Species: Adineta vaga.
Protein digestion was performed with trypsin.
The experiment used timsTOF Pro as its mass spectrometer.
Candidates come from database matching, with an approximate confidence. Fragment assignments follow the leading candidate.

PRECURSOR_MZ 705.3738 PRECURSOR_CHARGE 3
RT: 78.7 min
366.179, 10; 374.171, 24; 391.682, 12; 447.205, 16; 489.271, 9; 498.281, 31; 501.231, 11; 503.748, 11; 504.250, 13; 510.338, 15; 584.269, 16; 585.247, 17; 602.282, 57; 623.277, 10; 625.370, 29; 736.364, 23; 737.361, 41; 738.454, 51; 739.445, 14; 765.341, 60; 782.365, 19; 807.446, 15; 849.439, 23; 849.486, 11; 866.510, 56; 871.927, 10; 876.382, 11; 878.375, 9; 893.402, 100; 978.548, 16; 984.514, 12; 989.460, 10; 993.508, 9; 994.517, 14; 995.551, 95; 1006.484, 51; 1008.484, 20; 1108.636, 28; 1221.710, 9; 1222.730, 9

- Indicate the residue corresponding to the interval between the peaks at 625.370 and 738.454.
  Here the gap is 113.084, a match for leucine or isoleucine (L/I) with its residue mass of 113.084.

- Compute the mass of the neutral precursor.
  Neutral mass: 2113.100 Da; formula: (m/z − 1.00728) × 3.

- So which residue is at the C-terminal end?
  That is lysine (K).

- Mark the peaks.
  510.338 y(4); 625.370 y(5) +D; 738.454 y(6) +L; 866.510 y(7) +Q; 995.551 y(8) +E; 498.281 y(8)^2; 1108.636 y(9) +L; 1221.710 y(10) +L; 807.446 y(13)^2 +TYQ; 993.508 y(16)^2 +NEE; 501.231 b(4); 602.282 b(5) +T; 765.341 b(6) +Y; 893.402 b(7) +Q; 447.205 b(7)^2; 1006.484 b(8) +L; 503.748 b(8)^2; 984.514 b(16)^2; 849.486 y(7)-17; 489.271 y(8)-18^2; 584.269 b(5)-18; 585.247 b(5)-17; 374.171 b(6)-18^2; 876.382 b(7)-17; 989.460 b(8)-17; 736.364 b(12)-18^2; 366.179 LDH internal; 504.250 b(8)^2 isotope

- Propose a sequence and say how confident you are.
  1) KNEETYQLLEQLDHILK (prob. 99%)

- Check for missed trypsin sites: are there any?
  Missed cleavages: 1; C-terminal to K1.